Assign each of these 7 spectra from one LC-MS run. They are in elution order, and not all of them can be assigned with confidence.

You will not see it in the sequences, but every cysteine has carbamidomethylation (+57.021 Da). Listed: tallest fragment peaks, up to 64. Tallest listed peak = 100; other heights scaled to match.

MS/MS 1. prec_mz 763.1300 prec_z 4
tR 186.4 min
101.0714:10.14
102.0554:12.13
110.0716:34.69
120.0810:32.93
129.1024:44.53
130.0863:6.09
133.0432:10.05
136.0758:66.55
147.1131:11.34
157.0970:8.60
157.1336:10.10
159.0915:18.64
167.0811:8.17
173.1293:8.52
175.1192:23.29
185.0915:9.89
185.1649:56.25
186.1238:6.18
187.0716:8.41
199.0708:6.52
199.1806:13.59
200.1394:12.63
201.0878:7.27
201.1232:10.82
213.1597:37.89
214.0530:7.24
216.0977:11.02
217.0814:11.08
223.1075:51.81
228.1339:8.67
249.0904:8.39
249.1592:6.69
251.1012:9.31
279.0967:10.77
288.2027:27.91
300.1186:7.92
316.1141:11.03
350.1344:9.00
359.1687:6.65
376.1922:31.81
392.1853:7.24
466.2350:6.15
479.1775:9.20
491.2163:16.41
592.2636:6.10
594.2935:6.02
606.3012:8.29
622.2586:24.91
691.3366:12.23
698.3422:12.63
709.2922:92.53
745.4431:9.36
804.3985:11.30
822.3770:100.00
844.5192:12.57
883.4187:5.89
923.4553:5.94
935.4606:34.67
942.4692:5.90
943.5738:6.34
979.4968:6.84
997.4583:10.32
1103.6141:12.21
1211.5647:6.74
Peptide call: VLYDAEISQIHQSVTDTNVILSMDNSR isolated at M+1
Estimated confidence: probable, 85%
Other candidates: other (outside chance, 15%)
Cleavages seen: 10 of 26 | Protein: Keratin, type II cytoskeletal 2 epidermal (KRT2, P35908) | Organism: Homo sapiens | Neutral mass: 3048.491 Da (M+1 peak)
Matched peaks: y1+ +R = 175.1192; y3+ +NS = 376.1922; y4+ +D = 491.2163; y5+ +M = 622.2586; y6+ +S = 709.2922; y7+ +L = 822.3770; y8+ +I = 935.4606; b2+ +VL = 213.1597; b6+ = 691.3366; b7+ +I = 804.3985; y3-NH3+ = 359.1687; b17-NH3++ = 942.4692; a2+ = 185.1649; int IS-CO = 173.1293; int DA = 187.0716; int TD-H2O = 199.0708; int AE = 201.0878; int IS = 201.1232; int SQ = 216.0977; int TD = 217.0814; int YD-CO = 251.1012; int YD = 279.0967; int DAE = 316.1141; int YDA = 350.1344; int YDAE = 479.1775; immonium Q = 101.0714; immonium E = 102.0554; immonium H = 110.0716; immonium Y = 136.0758

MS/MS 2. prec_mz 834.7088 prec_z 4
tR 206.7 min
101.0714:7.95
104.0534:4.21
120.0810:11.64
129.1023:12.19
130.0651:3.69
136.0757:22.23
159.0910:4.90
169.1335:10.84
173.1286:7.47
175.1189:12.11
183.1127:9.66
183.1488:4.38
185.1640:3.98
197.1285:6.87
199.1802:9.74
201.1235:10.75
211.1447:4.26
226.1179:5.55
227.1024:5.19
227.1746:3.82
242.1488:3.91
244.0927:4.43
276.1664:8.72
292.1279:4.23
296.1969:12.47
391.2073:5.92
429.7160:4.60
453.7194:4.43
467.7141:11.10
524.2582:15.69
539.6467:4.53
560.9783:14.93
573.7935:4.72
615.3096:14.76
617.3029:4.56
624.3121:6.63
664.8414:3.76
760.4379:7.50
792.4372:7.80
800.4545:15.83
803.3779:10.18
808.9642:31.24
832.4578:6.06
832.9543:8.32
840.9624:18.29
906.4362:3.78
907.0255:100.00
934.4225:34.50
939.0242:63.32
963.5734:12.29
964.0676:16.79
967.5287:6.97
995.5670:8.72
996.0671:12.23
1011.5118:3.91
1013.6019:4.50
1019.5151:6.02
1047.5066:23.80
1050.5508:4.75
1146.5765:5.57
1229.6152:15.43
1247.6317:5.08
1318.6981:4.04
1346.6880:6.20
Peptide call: YARPEWMIVTVLPVPPLSVRPAVVM(+15.99)QGSAR
Estimated confidence: probable, 90%
Cleavages seen: 12 of 29 | Protein: DNA-directed RNA polymerase II subunit RPB1 (POLR2A, P24928) | Organism: Homo sapiens | Neutral mass: 3334.806 Da
Matched peaks: y1+ +R = 175.1189; y15++ = 792.4372; y16++ +P = 840.9624; y16+++ = 560.9783; y18++ +PV = 939.0242; y19++ +L = 995.5670; b3+ +YAR = 391.2073; b5+ +PE = 617.3029; b6+ +W = 803.3779; b7+ +M = 934.4225; b7++ = 467.7141; b8+ +I = 1047.5066; b8++ = 524.2582; b9+ +V = 1146.5765; b9++ = 573.7935; b10+ +T = 1247.6317; b10++ = 624.3121; b11+ +V = 1346.6880; y10-CH4SO+ = 967.5287; y15-CH4SO++ = 760.4379; y16-CH4SO++ = 808.9642; y16-NH3++ = 832.4578; y18-CH4SO++ = 907.0255; y19-CH4SO++ = 963.5734; b10-H2O+ = 1229.6152; b10-H2O++ = 615.3096; b11-H2O++ = 664.8414; a8+ = 1019.5151; a11+ = 1318.6981; int PV-CO = 169.1335; int VT-CO = 173.1286; int VT-H2O = 183.1127; int LP-CO = 183.1488; int PV = 197.1285; int VT = 201.1235; int LP = 211.1447; int PE = 227.1024; immonium Q = 101.0714; immonium M = 104.0534; immonium Y = 136.0757; immonium W = 159.0910; y16-NH3++ iso1 = 832.9543; y19-CH4SO++ iso1 = 964.0676; y19++ iso1 = 996.0671

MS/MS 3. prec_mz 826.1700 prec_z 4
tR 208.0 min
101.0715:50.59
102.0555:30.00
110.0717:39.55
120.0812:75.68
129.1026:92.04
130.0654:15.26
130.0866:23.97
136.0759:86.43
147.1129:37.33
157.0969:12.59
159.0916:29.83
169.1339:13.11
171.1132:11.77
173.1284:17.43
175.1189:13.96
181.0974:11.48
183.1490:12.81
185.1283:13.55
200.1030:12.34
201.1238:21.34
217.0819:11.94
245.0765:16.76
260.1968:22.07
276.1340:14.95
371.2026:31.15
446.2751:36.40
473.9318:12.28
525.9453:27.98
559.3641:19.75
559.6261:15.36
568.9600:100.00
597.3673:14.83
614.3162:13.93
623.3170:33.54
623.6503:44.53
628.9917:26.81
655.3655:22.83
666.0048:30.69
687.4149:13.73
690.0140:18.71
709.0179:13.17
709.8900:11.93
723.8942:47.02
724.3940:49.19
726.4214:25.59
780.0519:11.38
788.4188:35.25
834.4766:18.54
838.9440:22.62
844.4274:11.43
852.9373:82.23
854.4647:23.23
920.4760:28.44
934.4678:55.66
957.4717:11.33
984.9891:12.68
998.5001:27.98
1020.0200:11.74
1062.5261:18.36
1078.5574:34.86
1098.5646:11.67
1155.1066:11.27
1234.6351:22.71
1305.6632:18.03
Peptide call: RVDLLEQVAREHEEYQAGVDEFQLWLK isolated at M+1
Estimated confidence: probable, 90%
Cleavages seen: 20 of 26 | Protein: Nesprin-3 (SYNE3, Q6ZMZ3) | Organism: Homo sapiens | Neutral mass: 3300.651 Da (M+1 peak)
Matched peaks: y1+ +K = 147.1129; y2+ +L = 260.1968; y3+ +W = 446.2751; y4+ +L = 559.3641; y5+ +Q = 687.4149; y6+ +F = 834.4766; y8+ +DE = 1078.5574; y10+ +GV = 1234.6351; y11+ +A = 1305.6632; b3+ +RVD = 371.2026; b5+ +LL = 597.3673; b6+ +E = 726.4214; b7+ +Q = 854.4647; b11++ = 655.3655; b12++ +H = 723.8942; b13++ +E = 788.4188; b13+++ = 525.9453; b14++ +E = 852.9373; b14+++ = 568.9600; b15++ +Y = 934.4678; b15+++ = 623.3170; b16++ +Q = 998.5001; b16+++ = 666.0048; b18++ +AG = 1062.5261; b20+++ +VD = 780.0519; y1-H2O+ = 129.1026; y1-NH3+ = 130.0866; b14-NH3++ = 844.4274; int GV = 157.0969; int VA = 171.1132; int QA = 200.1030; int DE-CO = 217.0819; int DE = 245.0765; int FQ = 276.1340; immonium Q = 101.0715; immonium E = 102.0555; immonium H = 110.0717; immonium F = 120.0812; immonium Y = 136.0759; immonium W = 159.0916; b15+++ iso1 = 623.6503; b12++ iso1 = 724.3940

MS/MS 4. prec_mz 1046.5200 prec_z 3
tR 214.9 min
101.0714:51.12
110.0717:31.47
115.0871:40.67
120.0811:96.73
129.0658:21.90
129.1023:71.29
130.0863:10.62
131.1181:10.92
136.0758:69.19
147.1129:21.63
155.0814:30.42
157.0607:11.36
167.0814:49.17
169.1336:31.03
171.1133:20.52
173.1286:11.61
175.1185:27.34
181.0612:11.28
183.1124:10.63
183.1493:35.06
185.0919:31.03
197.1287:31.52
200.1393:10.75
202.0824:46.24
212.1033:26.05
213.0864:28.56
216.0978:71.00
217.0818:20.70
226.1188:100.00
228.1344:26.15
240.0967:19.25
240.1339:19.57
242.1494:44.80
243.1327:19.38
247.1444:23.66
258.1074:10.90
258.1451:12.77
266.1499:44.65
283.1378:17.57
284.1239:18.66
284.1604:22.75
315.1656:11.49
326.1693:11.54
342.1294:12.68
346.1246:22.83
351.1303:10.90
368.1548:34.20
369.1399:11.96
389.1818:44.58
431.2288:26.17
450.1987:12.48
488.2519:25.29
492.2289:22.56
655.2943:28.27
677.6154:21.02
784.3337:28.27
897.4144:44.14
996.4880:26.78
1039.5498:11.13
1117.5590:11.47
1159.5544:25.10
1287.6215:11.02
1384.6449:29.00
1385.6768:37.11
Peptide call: SNPSVFVIFQKDQVYPQYVIEYTEDK isolated at M+1
Estimated confidence: uncertain, 55%
Other candidates: SNPSVFVIFQKDQ(+0.98)VYPQYVIEYTEDK (outside chance, 15%); SNPSVFVIFQ(+0.98)KDQVYPQYVIEYTEDK (outside chance, 15%)
Protein: Zinc finger CCCH-type antiviral protein 1 (ZC3HAV1, Q7Z2W4) | Organism: Homo sapiens | Neutral mass: 3136.538 Da (M+1 peak)
Matched peaks for the leading candidate: y1+ +K = 147.1129; y4+ +TED = 492.2289; y5+ +Y = 655.2943; y6+ +E = 784.3337; y7+ +I = 897.4144; y8+ +V = 996.4880; y9+ +Y = 1159.5544; y10+ +Q = 1287.6215; y11+ +P = 1384.6449; b2+ +SN = 202.0824; y1-H2O+ = 129.1023; y1-NH3+ = 130.0863; b4-H2O+ = 368.1548; b4-NH3+ = 369.1399; int PSV-H2O = 266.1499; int PSV = 284.1604; int TED = 346.1246; int YPQ = 389.1818; int PSVF = 431.2288; int QVYP = 488.2519; immonium Q = 101.0714; immonium F = 120.0811; immonium Y = 136.0758

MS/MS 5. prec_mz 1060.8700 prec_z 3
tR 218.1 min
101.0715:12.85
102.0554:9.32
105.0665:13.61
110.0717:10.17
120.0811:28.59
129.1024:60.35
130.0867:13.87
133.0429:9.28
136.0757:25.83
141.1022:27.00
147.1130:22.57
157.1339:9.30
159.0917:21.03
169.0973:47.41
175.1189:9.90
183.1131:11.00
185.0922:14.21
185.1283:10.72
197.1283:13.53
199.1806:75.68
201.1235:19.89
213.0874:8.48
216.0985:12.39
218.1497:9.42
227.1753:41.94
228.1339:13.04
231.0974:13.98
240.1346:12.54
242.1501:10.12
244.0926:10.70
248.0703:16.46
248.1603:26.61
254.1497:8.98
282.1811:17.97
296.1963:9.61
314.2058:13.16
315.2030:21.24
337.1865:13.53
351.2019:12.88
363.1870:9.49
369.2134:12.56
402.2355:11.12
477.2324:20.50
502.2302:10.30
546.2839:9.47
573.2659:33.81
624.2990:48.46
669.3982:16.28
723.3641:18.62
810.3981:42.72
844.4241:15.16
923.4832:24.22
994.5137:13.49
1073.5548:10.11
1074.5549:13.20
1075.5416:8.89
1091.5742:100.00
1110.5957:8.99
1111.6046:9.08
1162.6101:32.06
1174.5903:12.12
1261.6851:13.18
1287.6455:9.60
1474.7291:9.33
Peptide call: LLSCSADGTLRLWN(+0.98)TTEVAPALSVFNDTK
Estimated confidence: probable, 85%
Other candidates: LLSCSADGTLRLWNTTEVAPALSVFNDTK isolated at M+1 (outside chance, 15%)
The extra dalton could be deamidation or an isotope peak.
Cleavages seen: 15 of 28 | Protein: Striatin (STRN, O43815) | Organism: Homo sapiens | Neutral mass: 3179.588 Da
Matched peaks for the leading candidate: y1+ +K = 147.1130; y2+ +T = 248.1603; y3+ +D = 363.1870; y4+ +N = 477.2324; y5+ +F = 624.2990; y6+ +V = 723.3641; y7+ +S = 810.3981; y8+ +L = 923.4832; y9+ +A = 994.5137; y10+ +P = 1091.5742; y11+ +A = 1162.6101; y12+ +V = 1261.6851; b2+ +LL = 227.1753; b3+ +S = 314.2058; b11+ = 1174.5903; y1-H2O+ = 129.1024; y1-NH3+ = 130.0867; y10-H2O+ = 1073.5548; y10-NH3+ = 1074.5549; y14-NH3+ = 1474.7291; b3-H2O+ = 296.1963; a2+ = 199.1806; int AP-CO = 141.1022; int AL-CO = 157.1339; int AP = 169.0973; int LS-H2O = 183.1131; int AL = 185.1283; int LS = 201.1235; int TE-H2O = 213.0874; int TE = 231.0974; int APA = 240.1346; int ADG = 244.0926; int SC = 248.0703; int PAL = 282.1811; int PALS = 369.2134; immonium E = 102.0554; immonium F = 120.0811; immonium C(cam) = 133.0429; immonium W = 159.0917

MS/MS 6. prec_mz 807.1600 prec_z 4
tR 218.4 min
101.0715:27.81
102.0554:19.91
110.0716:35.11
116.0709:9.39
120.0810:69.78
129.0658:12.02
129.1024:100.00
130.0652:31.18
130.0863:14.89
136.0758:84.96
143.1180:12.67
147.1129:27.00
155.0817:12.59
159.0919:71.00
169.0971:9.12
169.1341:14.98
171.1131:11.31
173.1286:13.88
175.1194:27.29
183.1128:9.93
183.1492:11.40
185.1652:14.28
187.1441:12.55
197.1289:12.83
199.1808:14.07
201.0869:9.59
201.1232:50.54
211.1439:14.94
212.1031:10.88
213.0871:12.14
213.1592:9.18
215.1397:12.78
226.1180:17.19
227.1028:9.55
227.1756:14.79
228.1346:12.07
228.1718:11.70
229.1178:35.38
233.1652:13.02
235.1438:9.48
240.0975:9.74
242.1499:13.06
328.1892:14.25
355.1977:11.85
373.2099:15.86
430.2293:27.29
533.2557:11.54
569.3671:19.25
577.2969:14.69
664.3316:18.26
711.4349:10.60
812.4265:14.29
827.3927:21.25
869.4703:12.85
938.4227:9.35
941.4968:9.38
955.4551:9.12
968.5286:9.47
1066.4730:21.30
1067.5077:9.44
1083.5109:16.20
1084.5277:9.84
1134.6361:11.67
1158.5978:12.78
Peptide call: DIVKLPEKLLFSQGCN(+0.98)WIQQYSFGPEK
Estimated confidence: uncertain, 50%
Other candidates: DIVKLPEKLLFSQ(+0.98)GCNWIQQYSFGPEK (outside chance, 35%); other (outside chance, 15%)
Positional isomers that this scan does not fully resolve.
Protein: Inactive ubiquitin thioesterase OTULINL (OTULINL, Q9NUU6) | Organism: Homo sapiens | Neutral mass: 3224.611 Da
Matched peaks for the leading candidate: y1+ +K = 147.1129; y3+ +PE = 373.2099; y4+ +G = 430.2293; y5+ +F = 577.2969; y6+ +S = 664.3316; y7+ +Y = 827.3927; y8+ +Q = 955.4551; y9+ +Q = 1083.5109; b2+ +DI = 229.1178; b3+ +V = 328.1892; b5+ +KL = 569.3671; y1-H2O+ = 129.1024; y1-NH3+ = 130.0863; y3-H2O+ = 355.1977; y8-NH3+ = 938.4227; y9-NH3+ = 1066.4730; y9-H2O++ = 533.2557; a2+ = 201.1232; int GP = 155.0817; int LP-CO = 183.1492; int IV-CO = 185.1652; int LL-CO = 199.1808; int LP = 211.1439; int IV = 213.1592; int PE = 227.1028; int LL = 227.1756; int VK = 228.1718; int IQ = 242.1499; immonium Q = 101.0715; immonium E = 102.0554; immonium F = 120.0810; immonium Y = 136.0758; immonium W = 159.0919

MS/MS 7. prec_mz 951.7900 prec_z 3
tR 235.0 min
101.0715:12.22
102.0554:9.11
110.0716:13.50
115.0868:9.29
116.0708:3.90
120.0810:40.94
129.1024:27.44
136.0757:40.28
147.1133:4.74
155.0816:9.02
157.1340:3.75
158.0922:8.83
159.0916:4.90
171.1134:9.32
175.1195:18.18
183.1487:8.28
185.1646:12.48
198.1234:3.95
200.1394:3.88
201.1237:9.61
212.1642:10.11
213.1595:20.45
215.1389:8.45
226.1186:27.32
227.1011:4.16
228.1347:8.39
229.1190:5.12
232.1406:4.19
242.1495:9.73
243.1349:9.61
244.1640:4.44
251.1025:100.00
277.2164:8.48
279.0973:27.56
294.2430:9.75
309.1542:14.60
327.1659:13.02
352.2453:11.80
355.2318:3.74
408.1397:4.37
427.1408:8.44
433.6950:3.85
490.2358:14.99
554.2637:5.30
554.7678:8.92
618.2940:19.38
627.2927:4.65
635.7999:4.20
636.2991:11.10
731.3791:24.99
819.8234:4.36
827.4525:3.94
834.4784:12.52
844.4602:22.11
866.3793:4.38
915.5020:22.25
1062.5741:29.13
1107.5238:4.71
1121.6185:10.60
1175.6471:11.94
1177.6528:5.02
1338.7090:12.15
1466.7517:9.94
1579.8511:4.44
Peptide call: DYEPQ(+0.98)TICEHLQYLFALLQNSNR
Estimated confidence: favoured, 75%
Other candidates: DYEPQTICEHLQYLFALLQNSNR isolated at M+1 (outside chance, 20%)
Protein: Ubiquitin carboxyl-terminal hydrolase 48 (USP48, Q86UV5) | Organism: Homo sapiens | Neutral mass: 2852.348 Da
Matched peaks for the leading candidate: y1+ +R = 175.1195; y4+ +NSN = 490.2358; y5+ +Q = 618.2940; y6+ +L = 731.3791; y7+ +L = 844.4602; y8+ +A = 915.5020; y9+ +F = 1062.5741; y10+ +L = 1175.6471; y11+ +Y = 1338.7090; y12+ +Q = 1466.7517; y13+ +L = 1579.8511; b2+ +DY = 279.0973; b3+ +E = 408.1397; y1-NH3+ = 158.0922; a2+ = 251.1025; int TI = 215.1389; int EP = 227.1011; int LQ = 242.1495; int LLQ = 355.2318; int CEH = 427.1408; immonium Q = 101.0715; immonium E = 102.0554; immonium H = 110.0716; immonium F = 120.0810; immonium Y = 136.0757

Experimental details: Source organism: Homo sapiens. Sample conditions: material: peripheral blood mononuclear cells; treatment: inflammatory stimulation plus dexamethasone; extract: nuclear proteins; method: Q Exactive LC-MS/MS. Digestion protease: trypsin. Note that fragmentation was by HCD.